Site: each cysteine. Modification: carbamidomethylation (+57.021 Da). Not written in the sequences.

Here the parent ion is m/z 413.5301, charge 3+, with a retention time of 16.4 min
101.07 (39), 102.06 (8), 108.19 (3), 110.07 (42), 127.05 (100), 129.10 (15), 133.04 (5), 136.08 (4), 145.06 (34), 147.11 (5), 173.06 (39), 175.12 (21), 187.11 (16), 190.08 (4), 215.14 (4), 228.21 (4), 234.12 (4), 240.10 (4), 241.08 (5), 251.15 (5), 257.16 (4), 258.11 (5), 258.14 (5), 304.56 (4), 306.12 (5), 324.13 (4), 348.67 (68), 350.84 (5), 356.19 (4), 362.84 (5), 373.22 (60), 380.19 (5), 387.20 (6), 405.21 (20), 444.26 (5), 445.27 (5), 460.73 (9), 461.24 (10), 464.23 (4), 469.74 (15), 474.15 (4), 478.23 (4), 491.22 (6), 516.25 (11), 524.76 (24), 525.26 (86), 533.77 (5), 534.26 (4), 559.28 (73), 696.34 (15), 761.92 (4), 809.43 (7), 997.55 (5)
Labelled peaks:
175.12 → y1 +R
373.22 → y3 +PT
187.11 → y3++
559.28 → y5 +GE
696.34 → y6 +H
348.67 → y6++
809.43 → y7 +L
405.21 → y7++
469.74 → y8++ +E
533.77 → y9++ +Q
173.06 → b2 +GD
356.19 → y3-NH3
460.73 → y8-H2O++
524.76 → y9-H2O++
525.26 → y9-NH3++
145.06 → a2
240.10 → internal QE-H2O
251.15 → internal LH
258.11 → internal QE
306.12 → internal HGE-H2O
324.13 → internal HGE
380.19 → internal ELH
101.07 → imm(Q)
102.06 → imm(E)
110.07 → imm(H)
461.24 → y8-H2O++ iso1
ID: GDQELHGEPTR, probability 0.99
Calculated monoisotopic mass: 1237.5687 Da; Mass error: -0.2 ppm; Explained intensity: 73%; Bonds covered: 7 of 10; Neutral mass: 1237.568 Da

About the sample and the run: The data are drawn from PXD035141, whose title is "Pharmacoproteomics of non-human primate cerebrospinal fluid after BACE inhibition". The sample under study is from Macaca mulatta. Pharmacoproteomics of rhesus macaque cerebrospinal fluid after a single oral dose of the BACE inhibitor MBI-4 or vehicle, to find in vivo BACE1 substrates. CSF was sampled before dosing and at 12 and 24 h after dosing, with three animals per dose level. Sample conditions: material: cerebrospinal fluid. Digestion: trypsin. Note that the data were acquired on Q Exactive with HCD fragmentation.